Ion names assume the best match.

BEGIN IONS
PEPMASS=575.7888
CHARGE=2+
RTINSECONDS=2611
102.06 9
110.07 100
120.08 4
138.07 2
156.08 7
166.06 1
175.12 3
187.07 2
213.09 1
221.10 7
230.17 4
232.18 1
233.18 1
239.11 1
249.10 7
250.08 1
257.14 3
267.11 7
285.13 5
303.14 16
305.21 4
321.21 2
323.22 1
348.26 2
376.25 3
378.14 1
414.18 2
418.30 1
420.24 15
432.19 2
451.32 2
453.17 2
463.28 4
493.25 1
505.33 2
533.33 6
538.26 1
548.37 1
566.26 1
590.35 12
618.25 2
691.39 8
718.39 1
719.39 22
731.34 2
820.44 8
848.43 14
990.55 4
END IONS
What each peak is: 102.06 is immonium E, 110.07 is immonium H, 120.08 is immonium F, 187.07 is internal-GE, 239.11 is internal-EH-CO, 249.10 is internal-EH-H2O, 267.11 is internal-EH, 285.13 is y(2)-H2O, 303.14 is y(2), 305.21 is whole tag, 414.18 is y(3)-H2O, 420.24 is b(1), 432.19 is y(3), 453.17 is internal-GEEH, 493.25 is b(6)++, 505.33 is a(2), 533.33 is b(2), 590.35 is b(3), 618.25 is y(5), 691.39 is a(4), 719.39 is b(4), 731.34 is y(6), 820.44 is a(5), 848.43 is b(5)
Ranking:
1) [+304.2071]-DLGEEHF (prob. 0.98)
Molecular formula: C45[13C]7H76N10[15N]2O17 | Error: +0.3 ppm | Explained intensity: 82% | From protein: Albumin (ALB, P02769) | Position in protein: 37-43 | Organism: Bos taurus | Specificity: one end was not made by the enzyme

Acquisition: Species: Homo sapiens. Sample conditions: strain: PC3; fraction: 18. enzyme=trypsin. Fragmentation was carried out by HCD, with Q Exactive as the instrument.